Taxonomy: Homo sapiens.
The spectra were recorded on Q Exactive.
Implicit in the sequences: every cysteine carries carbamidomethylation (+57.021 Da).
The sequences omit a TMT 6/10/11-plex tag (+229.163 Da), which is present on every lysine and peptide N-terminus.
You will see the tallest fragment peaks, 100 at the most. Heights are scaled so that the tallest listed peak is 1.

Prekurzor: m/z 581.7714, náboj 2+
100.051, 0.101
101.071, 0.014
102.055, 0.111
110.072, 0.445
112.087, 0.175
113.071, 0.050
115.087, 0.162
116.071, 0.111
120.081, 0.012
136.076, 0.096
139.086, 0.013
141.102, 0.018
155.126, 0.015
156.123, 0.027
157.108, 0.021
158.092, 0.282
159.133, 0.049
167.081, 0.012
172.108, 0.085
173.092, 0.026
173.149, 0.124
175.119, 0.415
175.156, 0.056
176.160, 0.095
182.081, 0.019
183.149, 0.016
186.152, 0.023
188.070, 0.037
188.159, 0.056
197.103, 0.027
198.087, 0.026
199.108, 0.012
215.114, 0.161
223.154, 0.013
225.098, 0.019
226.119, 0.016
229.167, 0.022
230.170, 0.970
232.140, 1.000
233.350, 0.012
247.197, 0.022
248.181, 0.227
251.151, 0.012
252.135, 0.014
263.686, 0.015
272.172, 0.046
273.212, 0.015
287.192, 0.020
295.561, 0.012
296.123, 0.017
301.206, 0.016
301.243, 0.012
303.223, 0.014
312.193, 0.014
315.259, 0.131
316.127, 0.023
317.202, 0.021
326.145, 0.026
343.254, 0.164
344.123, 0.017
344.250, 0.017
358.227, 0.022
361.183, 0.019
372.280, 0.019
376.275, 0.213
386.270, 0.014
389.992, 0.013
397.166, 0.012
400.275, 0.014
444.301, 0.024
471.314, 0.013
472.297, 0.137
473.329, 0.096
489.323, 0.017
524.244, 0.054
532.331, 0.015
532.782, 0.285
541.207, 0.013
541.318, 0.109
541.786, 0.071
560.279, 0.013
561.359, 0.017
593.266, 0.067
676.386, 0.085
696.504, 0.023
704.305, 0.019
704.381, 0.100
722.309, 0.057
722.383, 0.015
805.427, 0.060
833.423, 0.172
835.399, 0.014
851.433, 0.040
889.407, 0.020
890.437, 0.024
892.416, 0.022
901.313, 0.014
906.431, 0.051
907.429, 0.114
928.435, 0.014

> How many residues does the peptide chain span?
7 residues in total.

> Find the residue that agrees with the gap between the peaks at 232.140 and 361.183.
Gap of 129.043 observed, consistent with residue mass 129.043 for glutamate (E).

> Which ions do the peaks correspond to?
175.119	y1
232.140	y2
361.183	y3
524.244	y4
343.254	b1
472.297	b2
157.108	y1-18
158.092	y1-17
215.114	y2-17
593.266	y5-98
722.309	y6-98
541.318	b3-98
704.381	b4-98
833.423	b5-98
890.437	b6-98
315.259	a1
444.301	a2
532.782	p-98^2
102.055	immonium E
112.087	immonium R-17
136.076	immonium Y
230.170	whole tag

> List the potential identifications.
IES[+79.9663]YEGR
Assignment confidence: 99%

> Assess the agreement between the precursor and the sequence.
Calculation gives m/z 581.7708, hence an error of +1.1 ppm.